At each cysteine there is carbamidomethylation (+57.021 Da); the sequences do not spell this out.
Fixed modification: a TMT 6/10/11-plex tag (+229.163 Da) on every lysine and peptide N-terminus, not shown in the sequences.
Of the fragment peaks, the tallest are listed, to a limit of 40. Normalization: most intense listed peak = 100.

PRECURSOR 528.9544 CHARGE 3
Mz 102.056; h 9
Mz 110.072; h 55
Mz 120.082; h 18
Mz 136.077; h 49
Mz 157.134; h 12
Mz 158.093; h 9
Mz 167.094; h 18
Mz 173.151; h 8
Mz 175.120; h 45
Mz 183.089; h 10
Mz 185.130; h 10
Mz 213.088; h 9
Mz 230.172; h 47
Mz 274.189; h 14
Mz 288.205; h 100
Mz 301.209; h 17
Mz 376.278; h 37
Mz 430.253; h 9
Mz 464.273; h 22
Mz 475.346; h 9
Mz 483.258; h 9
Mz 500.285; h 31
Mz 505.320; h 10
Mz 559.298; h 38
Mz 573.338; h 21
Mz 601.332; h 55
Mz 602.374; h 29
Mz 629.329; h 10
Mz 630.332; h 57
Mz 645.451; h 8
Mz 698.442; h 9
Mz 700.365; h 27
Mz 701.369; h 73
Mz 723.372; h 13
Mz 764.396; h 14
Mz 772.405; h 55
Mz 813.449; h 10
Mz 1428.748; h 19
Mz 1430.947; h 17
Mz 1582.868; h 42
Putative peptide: AEEAAALAEPDIR (99%)
Mods: only the fixed ones
Chemical formula: C65[13C]4H114N17[15N]O24
Calculated monoisotopic mass: 1583.8358 Da
Mass error: +3.5 ppm
Explained intensity: 55%
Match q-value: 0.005
Protein match: GTPase Obg (obg, Q0K6P6)
Protein positions: 338-350
Neutral mass: 1583.841 Da
Assignments:
imm E	102.056
internal AL-CO	157.134
y1-NH3	158.093
y1	175.120
internal AL	185.130
internal PD	213.088
whole tag	230.172
y2	288.205
b1	301.209
b2	430.253
y4-NH3	483.258
y4	500.285
b3	559.298
y5	629.329
b4	630.332
y6	700.365
b5	701.369
b6	772.405
y7	813.449

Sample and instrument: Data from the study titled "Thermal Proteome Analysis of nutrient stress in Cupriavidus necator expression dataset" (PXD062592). This sample is of Cupriavidus necator H16 origin. Sample details: strain: H16; material: cells. Cleaved with trypsin. The instrument in this experiment was Q Exactive. Note that fragments of known charge are reported as if singly charged.